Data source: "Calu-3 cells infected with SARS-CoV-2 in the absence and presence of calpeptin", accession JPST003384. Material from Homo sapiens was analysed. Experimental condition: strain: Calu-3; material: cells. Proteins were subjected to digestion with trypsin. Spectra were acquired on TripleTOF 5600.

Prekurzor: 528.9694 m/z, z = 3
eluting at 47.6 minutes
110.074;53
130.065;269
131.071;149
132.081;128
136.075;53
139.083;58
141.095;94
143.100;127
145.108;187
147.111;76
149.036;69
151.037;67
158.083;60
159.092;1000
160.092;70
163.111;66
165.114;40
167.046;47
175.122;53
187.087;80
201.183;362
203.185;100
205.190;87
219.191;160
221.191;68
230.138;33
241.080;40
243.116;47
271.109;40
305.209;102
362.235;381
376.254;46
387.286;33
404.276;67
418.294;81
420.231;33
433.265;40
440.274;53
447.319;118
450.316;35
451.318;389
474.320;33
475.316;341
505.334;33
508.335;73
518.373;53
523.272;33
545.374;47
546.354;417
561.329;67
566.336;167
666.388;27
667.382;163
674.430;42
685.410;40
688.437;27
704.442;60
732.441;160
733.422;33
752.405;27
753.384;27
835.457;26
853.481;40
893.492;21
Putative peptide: [iTRAQ8plex]-GIAWWTDK[iTRAQ8plex] [secure]
PTMs: an iTRAQ 8-plex tag on the N-terminus and an iTRAQ 8-plex tag on K8
Elemental formula: C61[13C]14H113N17[15N]2O18
Monoisotopic mass: 1583.8921 Da
Error: -3.6 ppm
Share of listed intensity explained: 48%
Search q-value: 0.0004
Species: Homo sapiens
Precursor neutral mass: 1583.886 Da
Stretches of unproven order: none
Assigned peaks:
m/z 159.09: imm W
m/z 546.35: b3
m/z 451.32: y1
m/z 362.24: b1
m/z 475.32: b2
m/z 566.34: y2
m/z 667.38: y3
m/z 732.44: b4
m/z 447.32: a2
m/z 305.21: whole tag
m/z 704.44: a4
m/z 853.48: y4
m/z 835.46: y4-H2O